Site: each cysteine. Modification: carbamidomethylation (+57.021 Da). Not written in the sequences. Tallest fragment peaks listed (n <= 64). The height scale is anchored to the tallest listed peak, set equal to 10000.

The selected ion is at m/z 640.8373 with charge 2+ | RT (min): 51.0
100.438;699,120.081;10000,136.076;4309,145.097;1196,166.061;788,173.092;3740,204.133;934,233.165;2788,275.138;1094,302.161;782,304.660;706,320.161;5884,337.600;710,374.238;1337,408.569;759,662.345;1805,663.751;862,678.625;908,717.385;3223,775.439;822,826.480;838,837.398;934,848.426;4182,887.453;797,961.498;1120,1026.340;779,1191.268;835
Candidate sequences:
  TAFIMGASQGIGK	0.99
Theoretical neutral mass: 1279.6595 Da
Matched intensity: 58%
Backbone bonds with an ion: 6 of 12
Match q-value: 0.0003
Precursor neutral mass: 1279.660 Da
Assigned peaks: 204.133 (y2) | 374.238 (y4) | 717.385 (y8) | 848.426 (y9) | 173.092 (b2) | 320.161 (b3) | 145.097 (a2) | 120.081 (imm F)

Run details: Origin (species): Bacillus amyloliquefaciens. Conditions of this sample: strain: Ba168 (CGMCC 6462); material: culture supernatant proteins; medium: inorganic nitrogen medium (glucose, ammonium sulfate); time: 72 h; extract: ammonium sulfate precipitate, tryptic digest. Protease used: trypsin. What were the spectra measured on? Q Exactive.